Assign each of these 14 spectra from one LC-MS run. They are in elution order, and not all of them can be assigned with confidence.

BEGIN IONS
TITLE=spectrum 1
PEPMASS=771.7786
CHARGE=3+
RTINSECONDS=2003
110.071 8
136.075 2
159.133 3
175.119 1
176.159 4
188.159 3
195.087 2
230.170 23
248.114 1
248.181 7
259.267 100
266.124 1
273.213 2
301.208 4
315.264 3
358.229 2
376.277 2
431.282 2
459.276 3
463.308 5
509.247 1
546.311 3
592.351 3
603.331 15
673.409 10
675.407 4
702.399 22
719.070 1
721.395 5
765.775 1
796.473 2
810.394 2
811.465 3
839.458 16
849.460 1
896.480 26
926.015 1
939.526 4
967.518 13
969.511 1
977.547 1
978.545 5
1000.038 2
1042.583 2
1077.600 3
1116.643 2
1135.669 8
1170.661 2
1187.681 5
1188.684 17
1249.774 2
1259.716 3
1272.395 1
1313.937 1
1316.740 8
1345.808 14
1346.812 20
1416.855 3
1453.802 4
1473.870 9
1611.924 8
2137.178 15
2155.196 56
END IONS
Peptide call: (+229.16)-AGTSGVHGAPLGK(+229.16)EESK(+229.16) as its M+1 isotope
Confidence in the match: 99%
Other possibilities: none in contention
Monoisotopic mass: 2311.3104 Da
Ions assigned: 376.277 [y(1)], 463.308 [y(2)], 592.351 [y(3)], 721.395 [y(4)], 1135.669 [y(6)], 1345.808 [y(8)], 673.409 [y(8)++], 1416.855 [y(9)], 1473.870 [y(10)], 301.208 [b(1)], 358.229 [b(2)], 459.276 [b(3)], 546.311 [b(4)], 603.331 [b(5)], 702.399 [b(6)], 839.458 [b(7)], 896.480 [b(8)], 967.518 [b(9)], 796.473 [b(13)++], 273.213 [a(1)], 431.282 [a(3)], 811.465 [a(7)], 939.526 [a(9)], 765.775 [precursor-NH3+++], 266.124 [internal-HGA], 110.071 [imm H], 230.170 [whole tag], 1346.812 [y(8) 13C]

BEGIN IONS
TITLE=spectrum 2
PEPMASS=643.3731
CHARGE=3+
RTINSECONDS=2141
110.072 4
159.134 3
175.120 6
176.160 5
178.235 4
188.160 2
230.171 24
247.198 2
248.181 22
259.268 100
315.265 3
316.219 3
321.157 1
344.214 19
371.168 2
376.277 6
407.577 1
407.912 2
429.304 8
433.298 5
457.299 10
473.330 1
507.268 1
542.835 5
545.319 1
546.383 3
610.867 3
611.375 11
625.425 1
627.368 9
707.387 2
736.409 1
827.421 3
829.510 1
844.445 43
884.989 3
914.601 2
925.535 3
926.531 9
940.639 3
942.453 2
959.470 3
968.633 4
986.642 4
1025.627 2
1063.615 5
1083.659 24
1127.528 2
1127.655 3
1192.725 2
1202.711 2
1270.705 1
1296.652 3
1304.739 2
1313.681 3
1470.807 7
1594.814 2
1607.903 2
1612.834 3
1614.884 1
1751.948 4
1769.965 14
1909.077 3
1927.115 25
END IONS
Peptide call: (+229.16)-NIPGK(+229.16)N(+0.98)HLQQYR as its M+1 isotope
Confidence in the match: 90%
Other possibilities: none in contention
Monoisotopic mass: 1926.0841 Da
Ions assigned: 175.120 [y(1)], 707.387 [y(5)], 844.445 [y(6)], 959.470 [y(7)], 1470.807 [y(10)], 344.214 [b(1)], 457.299 [b(2)], 611.375 [b(4)], 968.633 [b(5)], 1083.659 [b(6)], 610.867 [b(7)++], 321.157 [y(2)-NH3], 827.421 [y(6)-NH3], 942.453 [y(7)-NH3], 1202.711 [b(7)-H2O], 316.219 [a(1)], 429.304 [a(2)], 940.639 [a(5)], 507.268 [internal-HLQQ], 625.425 [internal-IPGK(+229.16)], 627.368 [internal-PGK(+229.16)N(+0.98)], 110.072 [imm H], 230.171 [whole tag]

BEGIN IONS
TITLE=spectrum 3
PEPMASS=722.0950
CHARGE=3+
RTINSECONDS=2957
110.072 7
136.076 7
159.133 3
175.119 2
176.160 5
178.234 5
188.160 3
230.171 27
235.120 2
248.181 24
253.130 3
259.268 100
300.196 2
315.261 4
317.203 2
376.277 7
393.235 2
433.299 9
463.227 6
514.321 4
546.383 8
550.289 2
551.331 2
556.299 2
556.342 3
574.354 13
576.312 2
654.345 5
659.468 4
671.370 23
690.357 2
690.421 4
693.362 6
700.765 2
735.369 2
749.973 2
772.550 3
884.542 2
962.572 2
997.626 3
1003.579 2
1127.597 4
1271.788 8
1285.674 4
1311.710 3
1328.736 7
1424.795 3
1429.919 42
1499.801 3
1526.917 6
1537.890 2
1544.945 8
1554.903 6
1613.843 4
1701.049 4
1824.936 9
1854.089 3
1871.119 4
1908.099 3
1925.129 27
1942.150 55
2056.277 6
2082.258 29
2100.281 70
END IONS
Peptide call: (+229.16)-M(+15.99)SRN(+0.98)GK(+229.16)NELLLGK(+229.16)
Confidence in the match: 98%
Other possibilities: none in contention
Monoisotopic mass: 2163.2654 Da
Ions assigned: 376.277 [y(1)], 433.299 [y(2)], 546.383 [y(3)], 659.468 [y(4)], 772.550 [y(5)], 1429.919 [y(9)], 1544.945 [y(10)], 1701.049 [y(11)], 735.369 [b(4)], 997.626 [y(7)-H2O], 556.342 [b(3)-CH4SO], 671.370 [b(4)-CH4SO], 1328.736 [b(8)-CH4SO], 1554.903 [b(10)-CH4SO], 700.765 [precursor-CH4SO+++], 230.171 [whole tag]

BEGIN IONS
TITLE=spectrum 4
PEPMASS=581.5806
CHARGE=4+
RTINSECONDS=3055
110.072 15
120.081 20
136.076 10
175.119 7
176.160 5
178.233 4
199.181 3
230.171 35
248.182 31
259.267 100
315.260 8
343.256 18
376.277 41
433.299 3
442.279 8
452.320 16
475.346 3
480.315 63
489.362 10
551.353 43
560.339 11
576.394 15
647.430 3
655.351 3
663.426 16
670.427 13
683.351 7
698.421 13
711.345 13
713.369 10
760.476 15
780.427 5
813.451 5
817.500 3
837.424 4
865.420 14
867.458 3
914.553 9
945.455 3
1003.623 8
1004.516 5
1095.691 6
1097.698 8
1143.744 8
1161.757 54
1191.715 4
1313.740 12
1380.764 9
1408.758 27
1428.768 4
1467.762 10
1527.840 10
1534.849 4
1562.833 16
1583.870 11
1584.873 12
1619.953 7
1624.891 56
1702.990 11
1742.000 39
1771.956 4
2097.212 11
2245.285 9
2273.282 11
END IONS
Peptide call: (+229.16)-IHAFPVDRENPGPSSIK(+229.16) as its M+1 isotope
Confidence in the match: 99%
Other possibilities: none in contention
Monoisotopic mass: 2321.2898 Da
Ions assigned: 376.277 [y(1)], 489.362 [y(2)], 576.394 [y(3)], 663.426 [y(4)], 760.476 [y(5)], 817.500 [y(6)], 914.553 [y(7)], 1313.740 [y(10)], 1428.768 [y(11)], 1527.840 [y(12)], 1624.891 [y(13)], 1771.956 [y(14)], 343.256 [b(1)], 480.315 [b(2)], 551.353 [b(3)], 698.421 [b(4)], 1408.758 [b(10)], 1562.833 [b(12)], 315.260 [a(1)], 452.320 [a(2)], 670.427 [a(4)], 1380.764 [a(10)], 711.345 [internal-PVDREN], 110.072 [imm H], 120.081 [imm F], 230.171 [whole tag]

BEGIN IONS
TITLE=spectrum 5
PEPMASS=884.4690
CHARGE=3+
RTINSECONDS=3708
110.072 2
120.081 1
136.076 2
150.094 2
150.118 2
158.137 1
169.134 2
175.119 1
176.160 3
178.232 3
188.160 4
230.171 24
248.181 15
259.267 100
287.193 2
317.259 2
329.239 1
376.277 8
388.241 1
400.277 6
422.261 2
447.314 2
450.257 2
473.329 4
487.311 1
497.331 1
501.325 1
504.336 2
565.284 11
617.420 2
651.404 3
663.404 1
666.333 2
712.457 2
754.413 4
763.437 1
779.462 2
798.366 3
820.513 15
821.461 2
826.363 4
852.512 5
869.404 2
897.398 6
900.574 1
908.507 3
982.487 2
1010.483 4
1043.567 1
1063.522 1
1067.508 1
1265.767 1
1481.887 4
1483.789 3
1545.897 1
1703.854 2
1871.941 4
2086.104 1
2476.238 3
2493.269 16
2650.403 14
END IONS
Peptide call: (+229.16)-GYDTC(+57.02)AIGGFNK(+229.16)EQFQK(+229.16) as its M+1 isotope
Confidence in the match: 98%
Other possibilities: none in contention
Monoisotopic mass: 2649.3830 Da
Ions assigned: 376.277 [y(1)], 504.336 [y(2)], 651.404 [y(3)], 779.462 [y(4)], 908.507 [y(5)], 1265.767 [y(6)], 1043.567 [y(14)++], 287.193 [b(1)], 450.257 [b(2)], 565.284 [b(3)], 666.333 [b(4)], 826.363 [b(5)], 897.398 [b(6)], 1010.483 [b(7)], 1067.508 [b(8)], 1871.941 [b(13)], 487.311 [y(2)-NH3], 422.261 [a(2)], 798.366 [a(5)], 869.404 [a(6)], 982.487 [a(7)], 2650.403 [precursor], 120.081 [imm F], 136.076 [imm Y], 230.171 [whole tag]

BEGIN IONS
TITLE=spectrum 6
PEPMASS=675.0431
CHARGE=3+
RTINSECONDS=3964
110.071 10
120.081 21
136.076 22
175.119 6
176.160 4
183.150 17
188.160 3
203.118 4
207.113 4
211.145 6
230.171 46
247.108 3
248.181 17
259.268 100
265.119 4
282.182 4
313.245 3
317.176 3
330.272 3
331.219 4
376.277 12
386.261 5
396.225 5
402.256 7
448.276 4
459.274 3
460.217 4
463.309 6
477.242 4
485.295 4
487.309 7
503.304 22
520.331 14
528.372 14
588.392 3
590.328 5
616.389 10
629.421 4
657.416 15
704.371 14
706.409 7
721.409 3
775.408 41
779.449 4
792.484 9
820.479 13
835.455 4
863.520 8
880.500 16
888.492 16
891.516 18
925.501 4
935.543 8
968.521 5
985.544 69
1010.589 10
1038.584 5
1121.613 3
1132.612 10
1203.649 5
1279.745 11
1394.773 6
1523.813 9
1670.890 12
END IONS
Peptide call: GLK(+229.16)EYAFPIANINTSR
Confidence in the match: 99%
Other possibilities: none in contention
Monoisotopic mass: 2022.1101 Da
Ions assigned: 175.119 [y(1)], 477.242 [y(4)], 590.328 [y(5)], 704.371 [y(6)], 775.408 [y(7)], 888.492 [y(8)], 985.544 [y(9)], 1132.612 [y(10)], 1203.649 [y(11)], 528.372 [b(3)], 657.416 [b(4)], 820.479 [b(5)], 891.516 [b(6)], 1038.584 [b(7)], 460.217 [y(4)-NH3], 968.521 [y(9)-NH3], 629.421 [a(4)], 792.484 [a(5)], 863.520 [a(6)], 1010.589 [a(7)], 282.182 [internal-PIA], 396.225 [internal-PIAN], 721.409 [internal-K(+229.16)EYA], 120.081 [imm F], 136.076 [imm Y], 230.171 [whole tag]

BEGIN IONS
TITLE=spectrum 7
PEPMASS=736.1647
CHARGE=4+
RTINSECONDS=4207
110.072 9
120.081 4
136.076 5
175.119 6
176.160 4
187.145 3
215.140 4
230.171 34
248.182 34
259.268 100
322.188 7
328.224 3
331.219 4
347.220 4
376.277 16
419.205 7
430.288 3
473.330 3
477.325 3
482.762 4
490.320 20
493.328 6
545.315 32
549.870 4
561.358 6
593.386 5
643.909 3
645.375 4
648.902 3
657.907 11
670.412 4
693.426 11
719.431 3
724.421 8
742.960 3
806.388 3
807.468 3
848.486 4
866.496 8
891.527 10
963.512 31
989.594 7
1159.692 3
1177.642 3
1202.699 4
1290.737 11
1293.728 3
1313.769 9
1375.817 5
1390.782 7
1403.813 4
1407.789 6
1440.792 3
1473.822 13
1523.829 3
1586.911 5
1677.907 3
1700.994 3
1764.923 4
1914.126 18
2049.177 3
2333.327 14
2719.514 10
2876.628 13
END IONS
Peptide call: (+229.16)-TVDFRN(+0.98)TILIM(+15.99)TSNVGASELK(+229.16)R as its M+1 isotope
Confidence in the match: 90%
Other possibilities: none in contention
Monoisotopic mass: 2939.6156 Da
Ions assigned: 175.119 [y(1)], 989.594 [y(7)], 1202.699 [y(9)], 645.375 [y(10)++], 1390.782 [y(11)], 331.219 [b(1)], 430.288 [b(2)], 545.315 [b(3)], 848.486 [b(5)], 963.512 [b(6)], 1177.642 [b(8)], 1290.737 [b(9)], 1403.813 [b(10)], 1473.822 [y(12)-CH4SO], 1586.911 [y(13)-CH4SO], 1914.126 [y(16)-CH4SO], 1375.817 [a(10)], 328.224 [internal-TIL], 419.205 [internal-DFR], 120.081 [imm F], 230.171 [whole tag]

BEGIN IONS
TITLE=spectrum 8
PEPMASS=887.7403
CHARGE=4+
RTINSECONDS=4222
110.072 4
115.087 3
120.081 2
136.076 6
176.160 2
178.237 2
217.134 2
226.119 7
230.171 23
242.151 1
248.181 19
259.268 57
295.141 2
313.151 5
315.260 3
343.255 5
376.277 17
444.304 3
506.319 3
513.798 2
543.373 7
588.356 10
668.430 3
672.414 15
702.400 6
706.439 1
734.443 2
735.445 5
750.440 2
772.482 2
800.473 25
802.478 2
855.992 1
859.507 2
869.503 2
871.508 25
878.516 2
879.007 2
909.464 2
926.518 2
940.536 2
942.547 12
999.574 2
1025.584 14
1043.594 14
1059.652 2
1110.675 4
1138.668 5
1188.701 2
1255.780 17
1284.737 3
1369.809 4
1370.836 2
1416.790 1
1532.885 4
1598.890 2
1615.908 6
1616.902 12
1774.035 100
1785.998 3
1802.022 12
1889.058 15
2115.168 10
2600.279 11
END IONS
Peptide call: (+229.16)-LTVEQAATLAGM(+15.99)PQSPTAYNPVK(+229.16)NPDK(+229.16) as its M+3 isotope
Confidence in the match: 95%
Other possibilities: none in contention
Monoisotopic mass: 3543.9216 Da
Ions assigned: 376.277 [y(1)], 588.356 [y(3)], 702.400 [y(4)], 1059.652 [y(5)], 1255.780 [y(7)], 1532.885 [y(9)], 1802.022 [y(12)], 1889.058 [y(13)], 343.255 [b(1)], 444.304 [b(2)], 543.373 [b(3)], 672.414 [b(4)], 800.473 [b(5)], 871.508 [b(6)], 942.547 [b(7)], 1043.594 [b(8)], 1284.737 [b(11)], 1025.584 [b(8)-H2O], 1138.668 [b(9)-H2O], 315.260 [a(1)], 772.482 [a(5)], 226.119 [internal-PQ], 242.151 [internal-LAG], 295.141 [internal-PQS-H2O], 313.151 [internal-PQS], 668.430 [internal-NPVK(+229.16)], 136.076 [imm Y], 230.171 [whole tag]

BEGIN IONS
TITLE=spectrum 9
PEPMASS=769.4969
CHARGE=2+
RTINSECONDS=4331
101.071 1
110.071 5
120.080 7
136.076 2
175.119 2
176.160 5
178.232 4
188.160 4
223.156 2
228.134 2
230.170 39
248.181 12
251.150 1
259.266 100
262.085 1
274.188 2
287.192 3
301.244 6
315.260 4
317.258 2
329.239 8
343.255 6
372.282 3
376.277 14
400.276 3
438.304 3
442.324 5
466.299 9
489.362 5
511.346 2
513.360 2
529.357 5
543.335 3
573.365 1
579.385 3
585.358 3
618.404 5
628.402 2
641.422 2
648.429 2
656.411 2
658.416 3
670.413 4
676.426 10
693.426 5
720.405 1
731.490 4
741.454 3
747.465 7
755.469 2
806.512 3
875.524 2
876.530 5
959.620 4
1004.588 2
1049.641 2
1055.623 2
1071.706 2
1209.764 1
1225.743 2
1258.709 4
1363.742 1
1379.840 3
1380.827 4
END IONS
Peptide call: (+229.16)-VHINILEIK(+229.16) as its M+1 isotope
Confidence in the match: 99%
Other possibilities: none in contention
Monoisotopic mass: 1535.9805 Da
Ions assigned: 376.277 [y(1)], 489.362 [y(2)], 618.404 [y(3)], 731.490 [y(4)], 1071.706 [y(7)], 329.239 [b(1)], 466.299 [b(2)], 579.385 [b(3)], 693.426 [b(4)], 806.512 [b(5)], 301.244 [a(1)], 438.304 [a(2)], 110.071 [imm H], 230.170 [whole tag]

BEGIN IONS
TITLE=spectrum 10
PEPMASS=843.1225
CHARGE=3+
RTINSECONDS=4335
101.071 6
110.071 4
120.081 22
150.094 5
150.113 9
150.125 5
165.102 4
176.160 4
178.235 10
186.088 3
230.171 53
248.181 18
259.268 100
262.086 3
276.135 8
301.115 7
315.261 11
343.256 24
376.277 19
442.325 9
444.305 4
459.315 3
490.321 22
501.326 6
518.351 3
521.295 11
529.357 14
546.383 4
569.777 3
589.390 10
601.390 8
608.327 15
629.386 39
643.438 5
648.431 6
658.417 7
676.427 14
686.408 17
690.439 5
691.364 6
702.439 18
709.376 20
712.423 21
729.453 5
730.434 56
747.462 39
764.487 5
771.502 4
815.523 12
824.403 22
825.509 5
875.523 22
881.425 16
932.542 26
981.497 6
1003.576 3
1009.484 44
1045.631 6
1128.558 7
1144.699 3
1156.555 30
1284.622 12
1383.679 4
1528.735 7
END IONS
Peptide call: (+229.16)-GSFSTN(+0.98)GQFQVVIGQGTVNK(+229.16)
Confidence in the match: 99%
Other possibilities: none in contention
Monoisotopic mass: 2526.3484 Da
Ions assigned: 376.277 [y(1)], 490.321 [y(2)], 589.390 [y(3)], 690.439 [y(4)], 747.462 [y(5)], 875.523 [y(6)], 932.542 [y(7)], 1045.631 [y(8)], 1144.699 [y(9)], 521.295 [b(3)], 608.327 [b(4)], 709.376 [b(5)], 824.403 [b(6)], 881.425 [b(7)], 1009.484 [b(8)], 1156.555 [b(9)], 1284.622 [b(10)], 1383.679 [b(11)], 729.453 [y(5)-H2O], 730.434 [y(5)-NH3], 691.364 [b(5)-H2O], 1128.558 [a(9)], 186.088 [internal-GQ], 276.135 [internal-QF], 301.115 [internal-N(+0.98)GQ], 101.071 [imm Q], 120.081 [imm F], 230.171 [whole tag]

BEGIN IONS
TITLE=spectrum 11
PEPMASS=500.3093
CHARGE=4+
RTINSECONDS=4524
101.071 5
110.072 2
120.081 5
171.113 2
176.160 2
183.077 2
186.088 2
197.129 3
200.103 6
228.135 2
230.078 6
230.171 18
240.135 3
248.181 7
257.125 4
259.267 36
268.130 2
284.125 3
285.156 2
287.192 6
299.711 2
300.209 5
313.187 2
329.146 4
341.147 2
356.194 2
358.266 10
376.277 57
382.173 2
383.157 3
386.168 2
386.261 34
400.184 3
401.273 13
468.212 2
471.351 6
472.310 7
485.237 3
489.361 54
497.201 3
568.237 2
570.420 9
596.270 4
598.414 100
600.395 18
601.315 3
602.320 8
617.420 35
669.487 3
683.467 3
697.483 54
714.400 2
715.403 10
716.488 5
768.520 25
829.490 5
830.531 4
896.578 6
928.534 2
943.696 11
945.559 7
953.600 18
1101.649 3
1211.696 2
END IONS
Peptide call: (+229.16)-GVLVVAQGVDNVQIK(+229.16) as its M+1 isotope
Confidence in the match: 99%
Other possibilities: none in contention
Monoisotopic mass: 1996.2087 Da
Ions assigned: 376.277 [y(1)], 489.361 [y(2)], 617.420 [y(3)], 716.488 [y(4)], 830.531 [y(5)], 945.559 [y(6)], 1101.649 [y(8)], 287.192 [b(1)], 386.261 [b(2)], 598.414 [b(4)], 697.483 [b(5)], 768.520 [b(6)], 896.578 [b(7)], 953.600 [b(8)], 600.395 [y(3)-NH3], 928.534 [y(6)-NH3], 1211.696 [y(9)-H2O], 358.266 [a(2)], 471.351 [a(3)], 570.420 [a(4)], 669.487 [a(5)], 171.113 [internal-VA], 186.088 [internal-QG], 200.103 [internal-AQ], 228.135 [internal-VQ], 230.078 [internal-DN], 257.125 [internal-AQG], 285.156 [internal-QGV], 329.146 [internal-VDN], 356.194 [internal-VAQG], 386.168 [internal-GVDN], 400.184 [internal-QGVD], 101.071 [imm Q], 230.171 [whole tag]

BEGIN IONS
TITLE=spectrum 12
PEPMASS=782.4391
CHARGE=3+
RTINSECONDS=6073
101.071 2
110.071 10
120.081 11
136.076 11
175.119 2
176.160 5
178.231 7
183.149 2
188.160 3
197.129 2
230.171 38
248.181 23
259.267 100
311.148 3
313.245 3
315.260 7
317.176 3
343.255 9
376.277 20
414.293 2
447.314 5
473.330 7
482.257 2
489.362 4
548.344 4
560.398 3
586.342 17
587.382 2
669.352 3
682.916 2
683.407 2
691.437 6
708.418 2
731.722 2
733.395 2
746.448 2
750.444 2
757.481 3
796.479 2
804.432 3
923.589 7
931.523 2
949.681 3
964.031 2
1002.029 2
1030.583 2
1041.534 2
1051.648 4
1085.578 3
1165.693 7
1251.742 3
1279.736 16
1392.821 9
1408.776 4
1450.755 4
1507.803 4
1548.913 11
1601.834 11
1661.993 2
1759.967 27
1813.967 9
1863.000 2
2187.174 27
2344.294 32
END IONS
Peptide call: unidentified

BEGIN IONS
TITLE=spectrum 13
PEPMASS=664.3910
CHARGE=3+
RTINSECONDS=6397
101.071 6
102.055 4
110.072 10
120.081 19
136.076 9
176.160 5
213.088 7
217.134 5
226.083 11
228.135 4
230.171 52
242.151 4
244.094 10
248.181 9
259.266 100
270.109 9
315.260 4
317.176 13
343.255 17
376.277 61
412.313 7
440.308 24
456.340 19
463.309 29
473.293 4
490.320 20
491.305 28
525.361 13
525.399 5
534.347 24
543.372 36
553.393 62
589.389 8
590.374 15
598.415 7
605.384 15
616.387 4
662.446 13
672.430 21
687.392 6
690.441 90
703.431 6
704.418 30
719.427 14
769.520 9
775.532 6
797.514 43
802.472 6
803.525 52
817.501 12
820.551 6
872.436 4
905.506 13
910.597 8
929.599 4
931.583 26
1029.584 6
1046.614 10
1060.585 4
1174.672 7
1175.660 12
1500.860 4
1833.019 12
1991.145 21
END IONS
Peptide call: (+229.16)-LISFLQNELNVN(+0.98)K(+229.16)
Confidence in the match: 80%
Other possibilities: (+229.16)-LISFLQNELN(+0.98)VNK(+229.16), probability 15%
These differ only in where the modification sits.
Ions assigned (top candidate): 376.277 [y(1)], 491.305 [y(2)], 590.374 [y(3)], 704.418 [y(4)], 817.501 [y(5)], 1060.585 [y(7)], 343.255 [b(1)], 456.340 [b(2)], 543.372 [b(3)], 690.441 [b(4)], 803.525 [b(5)], 931.583 [b(6)], 1174.672 [b(8)], 1500.860 [b(11)], 473.293 [y(2)-H2O], 687.392 [y(4)-NH3], 525.361 [b(3)-H2O], 672.430 [b(4)-H2O], 315.260 [a(1)], 662.446 [a(4)], 775.532 [a(5)], 226.083 [internal-NE-H2O], 228.135 [internal-LN], 242.151 [internal-LQ], 244.094 [internal-NE], 101.071 [imm Q], 102.055 [imm E], 120.081 [imm F], 230.171 [whole tag]

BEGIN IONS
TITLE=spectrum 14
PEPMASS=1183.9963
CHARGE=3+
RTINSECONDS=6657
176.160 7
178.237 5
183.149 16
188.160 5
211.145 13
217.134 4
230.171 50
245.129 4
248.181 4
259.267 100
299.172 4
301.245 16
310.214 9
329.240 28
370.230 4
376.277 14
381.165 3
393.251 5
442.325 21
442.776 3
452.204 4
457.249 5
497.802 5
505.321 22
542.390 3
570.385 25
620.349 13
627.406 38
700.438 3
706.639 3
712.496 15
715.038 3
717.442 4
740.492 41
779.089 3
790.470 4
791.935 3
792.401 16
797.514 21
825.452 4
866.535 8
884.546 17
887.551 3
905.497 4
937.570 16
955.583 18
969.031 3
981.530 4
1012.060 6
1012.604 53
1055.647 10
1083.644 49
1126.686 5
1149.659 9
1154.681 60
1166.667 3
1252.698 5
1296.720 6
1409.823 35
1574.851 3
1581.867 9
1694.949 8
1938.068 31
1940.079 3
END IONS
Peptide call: (+229.16)-VLQGIGSAGAAPIVM(+15.99)PFIGDLFK(+229.16)GDDEK(+229.16) as its M+1 isotope
Confidence in the match: 98%
Other possibilities: none in contention
Monoisotopic mass: 3547.9569 Da
Ions assigned: 376.277 [y(1)], 505.321 [y(2)], 620.349 [y(3)], 792.401 [y(5)], 1149.659 [y(6)], 1296.720 [y(7)], 1409.823 [y(8)], 1581.867 [y(10)], 1694.949 [y(11)], 329.240 [b(1)], 442.325 [b(2)], 570.385 [b(3)], 627.406 [b(4)], 740.492 [b(5)], 797.514 [b(6)], 884.546 [b(7)], 955.583 [b(8)], 1012.604 [b(9)], 1083.644 [b(10)], 1154.681 [b(11)], 866.535 [b(7)-H2O], 937.570 [b(8)-H2O], 301.245 [a(1)], 542.390 [a(3)], 712.496 [a(5)], 1055.647 [a(10)], 1126.686 [a(11)], 183.149 [internal-PI-CO], 211.145 [internal-PI], 217.134 [internal-PF-CO], 245.129 [internal-PF], 299.172 [internal-LQG], 310.214 [internal-PIV], 457.249 [internal-PIVM(+15.99)], 230.171 [whole tag]

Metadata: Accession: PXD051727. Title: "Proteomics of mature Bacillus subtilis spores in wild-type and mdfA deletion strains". Source organism: Bacillus subtilis PY79. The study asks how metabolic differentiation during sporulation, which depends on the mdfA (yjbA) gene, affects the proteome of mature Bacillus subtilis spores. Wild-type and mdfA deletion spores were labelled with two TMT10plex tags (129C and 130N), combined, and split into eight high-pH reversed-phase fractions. Sample conditions: strain: PY79; material: mature spores; extract: high pH reversed-phase peptide fraction; fraction: 6. Cleavage enzyme: trypsin. Source instrument: Orbitrap Fusion.